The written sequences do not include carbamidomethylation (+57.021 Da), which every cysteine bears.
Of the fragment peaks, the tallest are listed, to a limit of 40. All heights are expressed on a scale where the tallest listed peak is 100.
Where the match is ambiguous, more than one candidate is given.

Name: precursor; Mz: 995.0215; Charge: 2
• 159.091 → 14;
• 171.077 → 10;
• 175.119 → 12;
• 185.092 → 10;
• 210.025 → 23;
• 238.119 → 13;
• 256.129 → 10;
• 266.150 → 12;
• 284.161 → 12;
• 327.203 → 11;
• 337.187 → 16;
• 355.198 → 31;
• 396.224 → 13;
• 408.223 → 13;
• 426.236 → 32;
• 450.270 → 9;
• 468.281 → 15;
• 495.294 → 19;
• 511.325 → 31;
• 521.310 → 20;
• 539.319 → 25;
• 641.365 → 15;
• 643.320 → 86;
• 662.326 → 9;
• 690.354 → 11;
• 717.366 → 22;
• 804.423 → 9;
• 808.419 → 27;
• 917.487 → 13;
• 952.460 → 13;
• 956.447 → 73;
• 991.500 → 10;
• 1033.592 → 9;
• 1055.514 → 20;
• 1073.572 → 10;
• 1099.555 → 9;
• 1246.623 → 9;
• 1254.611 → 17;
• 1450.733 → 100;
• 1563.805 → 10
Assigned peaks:
643.320 y(6)
956.447 y(9)
1055.514 y(10)
1254.611 y(12)
1450.733 y(14)
1563.805 y(15)
256.129 b(3)
355.198 b(4)
426.236 b(5)
539.319 b(6)
238.119 b(3)-H2O
337.187 b(4)-H2O
408.223 b(5)-H2O
521.310 b(6)-H2O
327.203 a(4)
511.325 a(6)
185.092 int(PS)
266.150 int(PSV-H2O)
284.161 int(PSV)
396.224 int(PVAQ)
468.281 int(PSVAL)
495.294 int(PVAQV)
Rank 1: APSVALPVAQVPTDPGHFSV (prob. 90%)
Modified residues: none
Calculated mass: 1988.0367 Da
Precursor mass error: -4.2 ppm
Share of listed intensity explained: 72%
Protein: Heat shock protein beta-6 (HSPB6, O14558)
Organism: Homo sapiens
Measured neutral mass: 1988.028 Da

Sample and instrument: The sample derives from Homo sapiens. The sample: material: lung tissue; clinical group: adjacent non-malignant lung tissue; method: nanoLC-MS/MS, Q Exactive Plus, data-dependent, label-free. For these spectra the fragmentation method was HCD.